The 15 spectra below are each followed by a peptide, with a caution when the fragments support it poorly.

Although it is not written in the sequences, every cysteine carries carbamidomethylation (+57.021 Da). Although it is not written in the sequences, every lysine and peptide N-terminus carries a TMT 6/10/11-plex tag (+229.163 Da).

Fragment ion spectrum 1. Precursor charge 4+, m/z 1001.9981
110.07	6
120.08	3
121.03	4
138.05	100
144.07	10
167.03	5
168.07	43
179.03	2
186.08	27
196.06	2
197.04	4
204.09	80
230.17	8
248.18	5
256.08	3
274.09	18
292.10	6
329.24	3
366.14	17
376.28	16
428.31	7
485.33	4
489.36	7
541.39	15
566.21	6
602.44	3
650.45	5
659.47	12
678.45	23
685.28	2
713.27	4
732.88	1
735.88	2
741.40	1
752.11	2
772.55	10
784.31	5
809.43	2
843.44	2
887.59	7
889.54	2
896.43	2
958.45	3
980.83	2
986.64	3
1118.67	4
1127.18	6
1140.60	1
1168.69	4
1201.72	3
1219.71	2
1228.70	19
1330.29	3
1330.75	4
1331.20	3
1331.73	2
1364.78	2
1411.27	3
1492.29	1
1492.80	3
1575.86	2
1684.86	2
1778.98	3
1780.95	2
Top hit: VVLHPN(+1751.62)YSQVDIGLIK
Match probability: 0.90
Mods: an N-glycan of composition HexNAc4Hex4NeuAc1 on N6
Backbone bonds with an ion: 12 of 15
Source protein: Haptoglobin (HP, P00738)
Measured neutral mass: 4003.963 Da
Annotation: 110.07 immonium H, 138.05 ox HexNAc fragment, 144.07 ox HexNAc fragment, 168.07 ox HexNAc-2H2O, 186.08 ox HexNAc-H2O, 204.09 ox HexNAc, 230.17 tag ion, 274.09 ox NeuAc-H2O, 292.10 ox NeuAc, 329.24 b1, 366.14 ox HexHexNAc, 376.28 y1, 428.31 b2, 489.36 y2, 541.39 b3, 602.44 y3, 650.45 a4, 659.47 y4, 678.45 b4, 732.88 b11-17^2, 741.40 b11^2, 772.55 y5, 889.54 b6, 986.64 y7, 1127.18 Y0^2, 1201.72 y9, 1228.70 Y1^2, 1364.78 y10, 1411.27 Y3^2, 1492.29 Y4^2, 1492.80 Y4^2 M+1

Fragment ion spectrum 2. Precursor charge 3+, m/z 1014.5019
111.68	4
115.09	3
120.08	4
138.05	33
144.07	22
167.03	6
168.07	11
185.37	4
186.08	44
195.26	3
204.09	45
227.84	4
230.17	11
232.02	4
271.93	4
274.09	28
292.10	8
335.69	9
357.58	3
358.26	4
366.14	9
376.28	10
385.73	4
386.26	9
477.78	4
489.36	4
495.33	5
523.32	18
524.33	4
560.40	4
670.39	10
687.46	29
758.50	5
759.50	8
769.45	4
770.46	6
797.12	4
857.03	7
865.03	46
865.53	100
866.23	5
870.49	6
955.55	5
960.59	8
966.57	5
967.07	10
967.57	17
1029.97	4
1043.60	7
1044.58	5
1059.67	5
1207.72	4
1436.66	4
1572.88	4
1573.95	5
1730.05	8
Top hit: GVHFVTTAPTLK with O-linked sugar of composition HexNAc2Hex2NeuAc2 (+1312.455 Da); the site is not settled
Match probability: 0.90
Measured neutral mass: 3040.484 Da
Annotation: 120.08 immonium F, 138.05 ox HexNAc fragment, 144.07 ox HexNAc fragment, 168.07 ox HexNAc-2H2O, 186.08 ox HexNAc-H2O, 204.09 ox HexNAc, 230.17 tag ion, 274.09 ox NeuAc-H2O, 292.10 ox NeuAc, 335.69 b4^2, 358.26 a2, 366.14 ox HexHexNAc, 376.28 y1, 386.26 b2, 489.36 y2, 495.33 a3, 523.32 b3, 670.39 b4, 687.46 y4, 758.50 y5, 769.45 b5, 865.03 Y0^2, 870.49 b6, 960.59 y7, 966.57 Y1^2, 967.07 Y1^2 M+1, 967.57 Y1^2 M+2, 1059.67 y8

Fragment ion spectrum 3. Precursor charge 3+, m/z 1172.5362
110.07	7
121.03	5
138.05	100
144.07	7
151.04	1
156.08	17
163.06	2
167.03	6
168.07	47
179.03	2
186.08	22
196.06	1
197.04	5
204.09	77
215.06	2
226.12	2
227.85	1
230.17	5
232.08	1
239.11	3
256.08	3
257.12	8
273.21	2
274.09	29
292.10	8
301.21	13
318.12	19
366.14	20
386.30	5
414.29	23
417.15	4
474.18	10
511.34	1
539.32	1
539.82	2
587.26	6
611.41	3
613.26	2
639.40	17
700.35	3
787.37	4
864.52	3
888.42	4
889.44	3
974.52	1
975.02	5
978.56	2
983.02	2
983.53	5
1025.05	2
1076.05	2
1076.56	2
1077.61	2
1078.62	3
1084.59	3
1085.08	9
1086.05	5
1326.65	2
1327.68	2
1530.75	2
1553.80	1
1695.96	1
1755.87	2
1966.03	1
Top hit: no reliable match
Measured neutral mass: 3514.587 Da

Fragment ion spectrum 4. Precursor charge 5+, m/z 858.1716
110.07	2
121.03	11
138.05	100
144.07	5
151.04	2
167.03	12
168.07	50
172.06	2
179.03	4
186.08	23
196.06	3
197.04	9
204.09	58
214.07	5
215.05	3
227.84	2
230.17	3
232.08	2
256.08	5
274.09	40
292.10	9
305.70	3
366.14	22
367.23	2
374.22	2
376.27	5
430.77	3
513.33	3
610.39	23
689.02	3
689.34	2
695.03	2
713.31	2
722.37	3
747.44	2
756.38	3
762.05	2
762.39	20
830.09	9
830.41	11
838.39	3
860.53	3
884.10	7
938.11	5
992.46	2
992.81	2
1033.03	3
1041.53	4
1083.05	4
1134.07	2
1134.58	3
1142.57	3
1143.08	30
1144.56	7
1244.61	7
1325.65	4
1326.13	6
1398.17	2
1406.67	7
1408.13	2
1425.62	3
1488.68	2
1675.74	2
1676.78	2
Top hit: HSHNNNSSDLHPHK with an N-glycan of composition HexNAc4Hex5NeuAc2 (+2204.772 Da) (unlocalised)
Match probability: 0.90
Measured neutral mass: 4285.822 Da
Annotation: 110.07 immonium H, 138.05 ox HexNAc fragment, 144.07 ox HexNAc fragment, 168.07 ox HexNAc-2H2O, 186.08 ox HexNAc-H2O, 204.09 ox HexNAc, 230.17 tag ion, 274.09 ox NeuAc-H2O, 292.10 ox NeuAc, 305.70 y3^2, 366.14 ox HexHexNAc, 367.23 b1, 374.22 y4^2, 376.27 y1, 430.77 y5^2, 513.33 y2, 610.39 y3, 747.44 y4, 762.39 Y1^3, 860.53 y5, 884.10 Y3^3, 938.11 Y4^3, 1041.53 Y0^2, 1143.08 Y1^2, 1244.61 Y2^2, 1325.65 Y3^2, 1406.67 Y4^2

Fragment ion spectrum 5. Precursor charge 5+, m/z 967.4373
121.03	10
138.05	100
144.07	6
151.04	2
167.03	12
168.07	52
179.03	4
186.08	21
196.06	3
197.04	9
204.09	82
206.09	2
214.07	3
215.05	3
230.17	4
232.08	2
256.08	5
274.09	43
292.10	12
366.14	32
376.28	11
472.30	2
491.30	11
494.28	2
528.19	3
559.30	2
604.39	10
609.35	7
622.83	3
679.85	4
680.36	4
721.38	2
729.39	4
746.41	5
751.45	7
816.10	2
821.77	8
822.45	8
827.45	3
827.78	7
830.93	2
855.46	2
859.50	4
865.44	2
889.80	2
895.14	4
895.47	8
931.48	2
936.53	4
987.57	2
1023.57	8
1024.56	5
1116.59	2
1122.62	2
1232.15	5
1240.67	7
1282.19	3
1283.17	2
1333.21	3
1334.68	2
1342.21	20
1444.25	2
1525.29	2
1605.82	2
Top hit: ELHHLQEQNVSNAFLDK, glycosylated (about 2353 Da of glycan, composition uncertain)
Match probability: 0.90
Measured neutral mass: 4832.150 Da
Annotation: 138.05 ox HexNAc fragment, 144.07 ox HexNAc fragment, 168.07 ox HexNAc-2H2O, 186.08 ox HexNAc-H2O, 204.09 ox HexNAc, 230.17 tag ion, 366.14 ox HexHexNAc, 376.28 y1, 472.30 b2, 491.30 y2, 494.28 b6^2, 528.19 ox Hex2HexNAc, 604.39 y3, 609.35 b3, 622.83 b8^2, 679.85 b9^2, 680.36 b9^2 M+1, 729.39 b10^2, 746.41 b4, 751.45 y4, 827.45 Y0^3, 859.50 b5, 865.44 b13^2, 895.14 Y1^3, 895.47 Y1^3 M+1, 936.53 y6, 987.57 b6, 1023.57 y7, 1116.59 b7, 1122.62 y8, 1240.67 Y0^2, 1342.21 Y1^2

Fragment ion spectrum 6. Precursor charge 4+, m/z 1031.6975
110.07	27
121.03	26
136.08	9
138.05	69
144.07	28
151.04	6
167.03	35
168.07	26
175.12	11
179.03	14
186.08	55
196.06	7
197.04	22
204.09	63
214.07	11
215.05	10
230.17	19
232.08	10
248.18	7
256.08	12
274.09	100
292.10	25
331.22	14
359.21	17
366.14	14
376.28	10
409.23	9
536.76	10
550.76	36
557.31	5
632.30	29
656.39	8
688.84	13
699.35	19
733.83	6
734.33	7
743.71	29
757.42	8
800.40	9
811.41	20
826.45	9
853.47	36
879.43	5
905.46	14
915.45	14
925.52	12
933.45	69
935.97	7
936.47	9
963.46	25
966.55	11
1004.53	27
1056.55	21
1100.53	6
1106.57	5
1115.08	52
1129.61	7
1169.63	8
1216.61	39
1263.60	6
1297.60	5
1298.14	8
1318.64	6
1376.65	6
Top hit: EPQDTYHYLPFSLPHR + O-linked sugar of composition HexNAc2Hex2NeuAc4 (+1894.646 Da) (site open)
Match probability: 0.90
Measured neutral mass: 4122.761 Da
Annotation: 110.07 immonium H, 136.08 immonium Y, 138.05 ox HexNAc fragment, 144.07 ox HexNAc fragment, 168.07 ox HexNAc-2H2O, 175.12 y1, 186.08 ox HexNAc-H2O, 204.09 ox HexNAc, 230.17 tag ion, 274.09 ox NeuAc-H2O, 292.10 ox NeuAc, 331.22 a1, 359.21 b1, 366.14 ox HexHexNAc, 409.23 y3, 550.76 b7^2, 632.30 b8^2, 688.84 b9^2, 699.35 b4, 743.71 Y0^3, 800.40 b5, 811.41 Y1^3, 853.47 y7, 935.97 y15^2, 936.47 y15^2 M+1, 963.46 b6, 966.55 y8, 1100.53 b7, 1115.08 Y0^2, 1129.61 y9, 1216.61 Y1^2

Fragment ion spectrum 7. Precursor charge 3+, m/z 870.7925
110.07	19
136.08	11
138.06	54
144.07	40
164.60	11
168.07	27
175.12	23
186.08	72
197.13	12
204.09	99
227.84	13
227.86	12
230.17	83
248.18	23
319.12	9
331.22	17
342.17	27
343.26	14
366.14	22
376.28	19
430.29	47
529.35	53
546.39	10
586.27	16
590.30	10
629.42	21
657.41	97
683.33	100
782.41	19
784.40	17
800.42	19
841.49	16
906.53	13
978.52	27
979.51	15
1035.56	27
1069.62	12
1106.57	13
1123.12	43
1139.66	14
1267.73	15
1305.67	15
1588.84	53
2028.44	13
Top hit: TVVQPSVGAAAGPVVPPCPGR plus O-linked sugar of composition HexNAc1Hex1 (+365.132 Da), site not determined
Match probability: 0.90
Measured neutral mass: 2609.356 Da
Annotation: 138.06 ox HexNAc fragment, 144.07 ox HexNAc fragment, 168.07 ox HexNAc-2H2O, 175.12 y1, 186.08 ox HexNAc-H2O, 197.13 int(PV), 204.09 ox HexNAc, 230.17 tag ion, 331.22 b1, 342.17 y6^2, 366.14 ox HexHexNAc, 430.29 b2, 529.35 b3, 586.27 y5, 629.42 a4, 657.41 b4, 683.33 y6, 782.41 y7, 841.49 b6, 978.52 y9, 1035.56 y10, 1106.57 y11, 1123.12 Y0^2, 1139.66 b10, 1267.73 b12, 1305.67 y14, 1588.84 y17

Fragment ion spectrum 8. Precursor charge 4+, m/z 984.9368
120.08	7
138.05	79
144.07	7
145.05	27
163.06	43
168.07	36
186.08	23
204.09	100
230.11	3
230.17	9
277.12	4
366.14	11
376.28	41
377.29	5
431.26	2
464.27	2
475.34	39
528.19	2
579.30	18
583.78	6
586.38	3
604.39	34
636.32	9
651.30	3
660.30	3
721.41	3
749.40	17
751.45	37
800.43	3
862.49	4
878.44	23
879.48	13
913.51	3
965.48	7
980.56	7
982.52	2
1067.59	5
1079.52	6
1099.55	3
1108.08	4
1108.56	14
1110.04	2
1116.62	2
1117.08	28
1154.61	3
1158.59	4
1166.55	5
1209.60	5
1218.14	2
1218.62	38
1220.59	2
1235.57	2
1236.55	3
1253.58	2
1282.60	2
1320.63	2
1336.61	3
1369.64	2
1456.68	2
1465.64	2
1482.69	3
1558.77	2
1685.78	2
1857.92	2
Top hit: FSDGLESN(+1702.58)SSTQFEVK isolated at M+1
Match probability: 0.90
Mods: an N-glycan of composition HexNAc2Hex8 on N8
Backbone bonds with an ion: 13 of 15
Measured neutral mass: 3935.718 Da (M+1 peak)
Annotation: 120.08 immonium F, 138.05 ox HexNAc fragment, 144.07 ox HexNAc fragment, 168.07 ox HexNAc-2H2O, 186.08 ox HexNAc-H2O, 204.09 ox HexNAc, 230.11 int(TQ), 230.17 tag ion, 277.12 int(FE), 366.14 ox HexHexNAc, 376.28 y1, 431.26 y5-18^2, 464.27 b2, 475.34 y2, 528.19 ox Hex2HexNAc, 579.30 b3, 586.38 y3-18, 604.39 y3, 636.32 b4, 721.41 a5, 749.40 b5, 751.45 y4, 862.49 y5-17, 878.44 b6, 965.48 b7, 980.56 y6, 1067.59 y7, 1079.52 b8, 1117.08 Y0^2, 1154.61 y8, 1166.55 b9, 1218.62 Y1^2, 1235.57 b10-18, 1236.55 b10-17, 1253.58 b10, 1336.61 b11-18, 1482.69 b12

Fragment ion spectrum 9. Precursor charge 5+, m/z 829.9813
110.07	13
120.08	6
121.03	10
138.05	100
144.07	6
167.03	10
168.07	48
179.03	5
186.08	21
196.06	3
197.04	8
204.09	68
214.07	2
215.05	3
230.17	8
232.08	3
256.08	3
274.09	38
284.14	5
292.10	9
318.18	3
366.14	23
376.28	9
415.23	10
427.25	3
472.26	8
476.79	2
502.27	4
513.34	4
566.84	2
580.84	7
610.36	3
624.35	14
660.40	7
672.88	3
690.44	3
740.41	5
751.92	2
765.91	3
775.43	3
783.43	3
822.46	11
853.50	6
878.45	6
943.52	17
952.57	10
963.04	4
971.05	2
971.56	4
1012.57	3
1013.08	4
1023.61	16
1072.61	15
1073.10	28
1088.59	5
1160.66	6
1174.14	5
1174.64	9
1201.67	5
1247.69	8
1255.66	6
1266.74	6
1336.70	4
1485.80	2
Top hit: N(+2204.77)LSMPLLPADFHK
Match probability: 0.90
Mods: an N-glycan of composition HexNAc4Hex5NeuAc2 on N1
Backbone bonds with an ion: 6 of 12
Source protein: Heparin cofactor 2 (SERPIND1, P05546)
Measured neutral mass: 4144.870 Da
Annotation: 110.07 immonium H, 120.08 immonium F, 138.05 ox HexNAc fragment, 144.07 ox HexNAc fragment, 168.07 ox HexNAc-2H2O, 186.08 ox HexNAc-H2O, 204.09 ox HexNAc, 230.17 tag ion, 274.09 ox NeuAc-H2O, 292.10 ox NeuAc, 366.14 ox HexHexNAc, 376.28 y1, 472.26 y6^2, 513.34 y2, 660.40 y3, 775.43 y4, 783.43 b12^2, 943.52 y6, 971.05 Y0^2, 1072.61 Y1^2, 1174.14 Y2^2, 1174.64 Y2^2 M+1, 1266.74 y9

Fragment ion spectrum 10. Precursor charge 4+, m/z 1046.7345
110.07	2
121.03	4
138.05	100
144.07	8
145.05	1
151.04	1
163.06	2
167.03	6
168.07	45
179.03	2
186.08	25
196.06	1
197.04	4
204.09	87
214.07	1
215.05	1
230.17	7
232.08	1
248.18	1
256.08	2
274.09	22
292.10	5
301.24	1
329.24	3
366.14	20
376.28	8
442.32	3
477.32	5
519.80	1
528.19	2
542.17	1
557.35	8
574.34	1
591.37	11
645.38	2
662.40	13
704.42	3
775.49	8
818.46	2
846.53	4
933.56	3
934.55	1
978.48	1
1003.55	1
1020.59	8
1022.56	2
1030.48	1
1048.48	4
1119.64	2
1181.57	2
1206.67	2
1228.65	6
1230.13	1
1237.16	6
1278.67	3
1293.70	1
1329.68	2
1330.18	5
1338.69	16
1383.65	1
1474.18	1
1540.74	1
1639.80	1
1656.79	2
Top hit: VIDFN(+1710.60)CTTSSVSSALANTK
Match probability: 0.90
Mods: an N-glycan of composition HexNAc3Hex5NeuAc1 on N5
Backbone bonds with an ion: 17 of 18
Source protein: Histidine-rich glycoprotein (HRG, P04196)
Measured neutral mass: 4182.909 Da
Annotation: 138.05 ox HexNAc fragment, 144.07 ox HexNAc fragment, 168.07 ox HexNAc-2H2O, 186.08 ox HexNAc-H2O, 204.09 ox HexNAc, 230.17 tag ion, 274.09 ox NeuAc-H2O, 292.10 ox NeuAc, 301.24 a1, 329.24 b1, 366.14 ox HexHexNAc, 376.28 y1, 442.32 b2, 477.32 y2, 528.19 ox Hex2HexNAc, 557.35 b3, 574.34 y3-17, 591.37 y3, 645.38 y4-17, 662.40 y4, 704.42 b4, 775.49 y5, 818.46 b5, 846.53 y6, 933.56 y7, 978.48 b6, 1003.55 y8-17, 1020.59 y8, 1119.64 y9, 1206.67 y10, 1237.16 Y0^2, 1293.70 y11, 1338.69 Y1^2, 1540.74 b12

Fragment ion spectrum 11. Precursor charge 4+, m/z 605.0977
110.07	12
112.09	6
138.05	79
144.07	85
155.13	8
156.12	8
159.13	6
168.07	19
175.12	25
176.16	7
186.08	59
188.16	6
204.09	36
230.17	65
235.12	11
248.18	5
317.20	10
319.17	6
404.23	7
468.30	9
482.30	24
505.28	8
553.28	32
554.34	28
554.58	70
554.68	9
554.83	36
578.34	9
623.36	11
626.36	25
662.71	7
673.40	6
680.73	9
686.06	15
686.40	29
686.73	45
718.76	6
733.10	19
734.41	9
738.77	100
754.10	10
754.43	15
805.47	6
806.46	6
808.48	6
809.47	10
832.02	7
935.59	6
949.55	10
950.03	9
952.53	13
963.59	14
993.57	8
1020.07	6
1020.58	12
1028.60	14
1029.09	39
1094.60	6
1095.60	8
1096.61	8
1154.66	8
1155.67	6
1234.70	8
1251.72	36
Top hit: SSTTKPPFKPHGSR plus O-linked sugar of composition HexNAc1 (+203.079 Da), site not determined
Match probability: 0.90
Measured neutral mass: 2416.362 Da
Annotation: 110.07 immonium H, 112.09 immonium R-17, 138.05 ox HexNAc fragment, 144.07 ox HexNAc fragment, 168.07 ox HexNAc-2H2O, 175.12 y1, 186.08 ox HexNAc-H2O, 204.09 ox HexNAc, 230.17 tag ion, 235.12 int(PH), 317.20 b1, 319.17 y3, 404.23 b2, 482.30 b5^2, 505.28 b3, 553.28 y5, 554.34 Y0^4, 554.68 b9^3, 626.36 y9^2, 680.73 b13^3, 738.77 Y0^3, 806.46 Y1^3, 935.59 a5, 949.55 y13^2, 963.59 b5, 1020.58 b13^2, 1154.66 y8, 1234.70 y9-17, 1251.72 y9

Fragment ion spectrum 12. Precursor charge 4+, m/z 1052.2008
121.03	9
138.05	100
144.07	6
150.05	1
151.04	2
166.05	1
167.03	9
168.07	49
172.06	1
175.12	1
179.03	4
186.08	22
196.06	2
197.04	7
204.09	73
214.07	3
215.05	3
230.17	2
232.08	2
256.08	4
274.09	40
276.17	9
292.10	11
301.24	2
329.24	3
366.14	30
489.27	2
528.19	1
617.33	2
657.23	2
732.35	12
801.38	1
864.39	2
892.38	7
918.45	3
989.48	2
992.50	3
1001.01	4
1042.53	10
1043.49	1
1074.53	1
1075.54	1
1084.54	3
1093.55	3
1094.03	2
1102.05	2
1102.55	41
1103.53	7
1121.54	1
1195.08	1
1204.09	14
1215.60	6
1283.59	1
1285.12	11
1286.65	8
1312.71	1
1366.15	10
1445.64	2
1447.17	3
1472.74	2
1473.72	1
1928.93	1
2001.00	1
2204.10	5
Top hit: VCQDCPLLAPLN(+2204.77)DTR
Match probability: 0.90
Mods: an N-glycan of composition HexNAc4Hex5NeuAc2 on N12
Backbone bonds with an ion: 9 of 14
Source protein: Alpha-2-HS-glycoprotein (AHSG, P02765)
Measured neutral mass: 4204.774 Da
Annotation: 138.05 ox HexNAc fragment, 144.07 ox HexNAc fragment, 168.07 ox HexNAc-2H2O, 175.12 y1, 186.08 ox HexNAc-H2O, 204.09 ox HexNAc, 230.17 tag ion, 274.09 ox NeuAc-H2O, 276.17 y2, 292.10 ox NeuAc, 301.24 a1, 329.24 b1, 366.14 ox HexHexNAc, 489.27 b2, 528.19 ox Hex2HexNAc, 617.33 b3, 657.23 ox HexHexNAcNeuAc, 732.35 b4, 864.39 a5, 892.38 b5, 1001.01 Y0^2, 1102.55 Y1^2, 1204.09 Y2^2, 1215.60 b8, 1285.12 Y3^2, 1286.65 b9, 1366.15 Y4^2, 1447.17 Y5^2, 2001.00 Y0, 2204.10 Y1

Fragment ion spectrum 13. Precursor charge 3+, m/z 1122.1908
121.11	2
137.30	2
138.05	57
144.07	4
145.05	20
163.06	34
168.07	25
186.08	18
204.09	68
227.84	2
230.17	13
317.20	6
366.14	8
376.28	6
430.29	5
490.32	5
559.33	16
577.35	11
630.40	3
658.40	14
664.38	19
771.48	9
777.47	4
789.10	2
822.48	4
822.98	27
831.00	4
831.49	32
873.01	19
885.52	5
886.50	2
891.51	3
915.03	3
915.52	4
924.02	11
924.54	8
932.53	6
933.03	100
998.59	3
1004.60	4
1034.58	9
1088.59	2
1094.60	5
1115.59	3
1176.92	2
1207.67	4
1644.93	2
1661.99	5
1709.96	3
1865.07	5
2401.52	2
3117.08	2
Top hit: SLEVLN(+1702.58)LSSNK
Match probability: 0.90
Mods: an N-glycan of composition HexNAc2Hex8 on N6
Backbone bonds with an ion: 10 of 10
Source protein: Oligodendrocyte-myelin glycoprotein (OMG, P23515)
Measured neutral mass: 3363.551 Da
Annotation: 138.05 ox HexNAc fragment, 144.07 ox HexNAc fragment, 168.07 ox HexNAc-2H2O, 186.08 ox HexNAc-H2O, 204.09 ox HexNAc, 230.17 tag ion, 317.20 b1, 366.14 ox HexHexNAc, 376.28 y1, 430.29 b2, 490.32 y2, 559.33 b3, 577.35 y3, 658.40 b4, 664.38 y4, 771.48 b5, 777.47 y5, 831.49 Y0^2, 885.52 b6, 891.51 y6, 933.03 Y1^2, 998.59 b7, 1004.60 y7, 1034.58 Y2^2, 1115.59 Y3^2, 1661.99 Y0, 1865.07 Y1

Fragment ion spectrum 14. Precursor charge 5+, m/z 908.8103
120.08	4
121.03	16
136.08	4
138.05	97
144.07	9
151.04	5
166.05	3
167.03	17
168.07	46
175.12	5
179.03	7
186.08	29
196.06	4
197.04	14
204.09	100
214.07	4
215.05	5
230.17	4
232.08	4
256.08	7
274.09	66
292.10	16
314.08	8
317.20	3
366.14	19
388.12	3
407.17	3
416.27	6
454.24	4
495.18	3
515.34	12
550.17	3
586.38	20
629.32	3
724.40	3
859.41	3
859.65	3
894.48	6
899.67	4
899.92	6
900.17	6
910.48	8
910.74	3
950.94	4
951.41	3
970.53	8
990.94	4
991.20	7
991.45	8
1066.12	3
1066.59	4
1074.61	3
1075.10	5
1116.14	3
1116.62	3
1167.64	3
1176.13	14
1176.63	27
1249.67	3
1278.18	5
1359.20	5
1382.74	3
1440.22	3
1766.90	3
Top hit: SVVAPATDGGLNLTSTFLR plus an N-glycan near 2392 Da; its composition is open
Match probability: 0.90
Measured neutral mass: 4539.015 Da
Annotation: 120.08 immonium F, 138.05 ox HexNAc fragment, 144.07 ox HexNAc fragment, 168.07 ox HexNAc-2H2O, 175.12 y1, 186.08 ox HexNAc-H2O, 204.09 ox HexNAc, 230.17 tag ion, 274.09 ox NeuAc-H2O, 292.10 ox NeuAc, 317.20 b1, 366.14 ox HexHexNAc, 416.27 b2, 515.34 b3, 586.38 b4, 724.40 y6, 970.53 b8, 1074.61 Y0^2, 1075.10 Y0^2 M+1, 1176.13 Y1^2, 1176.63 Y1^2 M+1

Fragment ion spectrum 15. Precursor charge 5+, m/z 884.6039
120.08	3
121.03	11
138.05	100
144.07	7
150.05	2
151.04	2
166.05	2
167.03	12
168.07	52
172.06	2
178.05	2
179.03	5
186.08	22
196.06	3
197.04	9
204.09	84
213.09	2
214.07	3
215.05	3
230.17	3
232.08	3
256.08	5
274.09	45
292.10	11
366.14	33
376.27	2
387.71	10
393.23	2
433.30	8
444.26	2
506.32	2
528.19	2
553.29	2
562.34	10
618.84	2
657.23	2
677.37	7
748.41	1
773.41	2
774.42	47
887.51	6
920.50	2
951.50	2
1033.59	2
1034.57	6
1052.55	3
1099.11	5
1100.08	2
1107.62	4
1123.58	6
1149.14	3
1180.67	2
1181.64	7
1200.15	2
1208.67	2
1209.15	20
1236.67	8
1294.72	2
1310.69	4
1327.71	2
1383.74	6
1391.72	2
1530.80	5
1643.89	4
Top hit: YLGN(+2204.77)ATAIFFLPDEGK
Match probability: 0.90
Mods: an N-glycan of composition HexNAc4Hex5NeuAc2 on N4
Backbone bonds with an ion: 12 of 15
Source protein: Alpha-1-antitrypsin (SERPINA1, P01009)
Measured neutral mass: 4417.983 Da
Annotation: 120.08 immonium F, 138.05 ox HexNAc fragment, 144.07 ox HexNAc fragment, 168.07 ox HexNAc-2H2O, 186.08 ox HexNAc-H2O, 204.09 ox HexNAc, 213.09 int(PD), 230.17 tag ion, 274.09 ox NeuAc-H2O, 292.10 ox NeuAc, 366.14 ox HexHexNAc, 376.27 y1, 387.71 y5^2, 393.23 b1, 433.30 y2, 444.26 y6^2, 506.32 b2, 528.19 ox Hex2HexNAc, 562.34 y3, 657.23 ox HexHexNAcNeuAc, 677.37 y4, 748.41 b5, 774.42 y5, 887.51 y6, 920.50 b7, 1033.59 b8, 1034.57 y7, 1107.62 Y0^2, 1180.67 b9, 1181.64 y8, 1209.15 Y1^2, 1294.72 y9, 1310.69 b10-17, 1327.71 b10, 1391.72 Y3^2

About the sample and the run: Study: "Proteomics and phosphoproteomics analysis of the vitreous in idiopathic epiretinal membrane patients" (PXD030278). Source organism: Homo sapiens. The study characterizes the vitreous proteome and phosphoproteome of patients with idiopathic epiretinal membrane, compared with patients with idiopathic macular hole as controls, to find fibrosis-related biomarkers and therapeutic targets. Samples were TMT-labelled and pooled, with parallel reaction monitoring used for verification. Vitreous lysed with protease and phosphatase inhibitors, acetone-precipitated, trypsin-digested, TMT-labelled, high-pH RP fractionated into 9 fractions, IMAC phosphopeptide enrichment; nanoLC-MS/MS on Orbitrap Exploris 480 with FAIMS, DDA HCD. Sample conditions: material: vitreous humor. The proteins were cleaved with trypsin. Precursors were fragmented using HCD; instrument: Orbitrap Exploris 480.